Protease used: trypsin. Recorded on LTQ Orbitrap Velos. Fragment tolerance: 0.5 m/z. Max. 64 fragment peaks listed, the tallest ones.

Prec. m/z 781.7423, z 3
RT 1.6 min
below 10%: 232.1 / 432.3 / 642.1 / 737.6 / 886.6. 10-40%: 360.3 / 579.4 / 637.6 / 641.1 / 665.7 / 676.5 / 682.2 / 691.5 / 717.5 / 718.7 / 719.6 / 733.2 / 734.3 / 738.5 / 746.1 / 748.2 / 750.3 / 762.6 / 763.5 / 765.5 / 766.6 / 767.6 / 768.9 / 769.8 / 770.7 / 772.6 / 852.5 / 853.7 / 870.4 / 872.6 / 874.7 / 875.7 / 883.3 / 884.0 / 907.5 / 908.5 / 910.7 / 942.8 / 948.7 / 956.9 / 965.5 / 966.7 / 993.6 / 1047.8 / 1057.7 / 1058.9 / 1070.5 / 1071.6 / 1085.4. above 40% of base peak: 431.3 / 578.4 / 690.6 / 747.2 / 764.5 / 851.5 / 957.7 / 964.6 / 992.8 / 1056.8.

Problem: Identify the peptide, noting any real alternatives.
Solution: VQTQEHAIYPLVISWFAQGR
Confidence: 99%

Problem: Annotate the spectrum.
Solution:
m/z 690.6: b12 2+
m/z 764.5: y6
m/z 578.4: y5
m/z 747.2: b13 2+
m/z 851.5: y7
m/z 1056.8: b18 2+
m/z 431.3: y4
m/z 992.8: b17 2+
m/z 964.6: y8
m/z 874.7: b15-H2O 2+
m/z 765.5: y6 M+1
m/z 641.1: b11 2+
m/z 1070.5: b9
m/z 965.5: y8 M+1
m/z 360.3: y3
m/z 852.5: y7 M+1
m/z 637.6: y11 2+
m/z 1071.6: b9 M+1
m/z 579.4: y5 M+1
m/z 907.5: b8
m/z 1085.4: b19 2+
m/z 908.5: b8 M+1
m/z 1047.8: b18-H2O 2+
m/z 432.3: y4 M+1
m/z 232.1: y2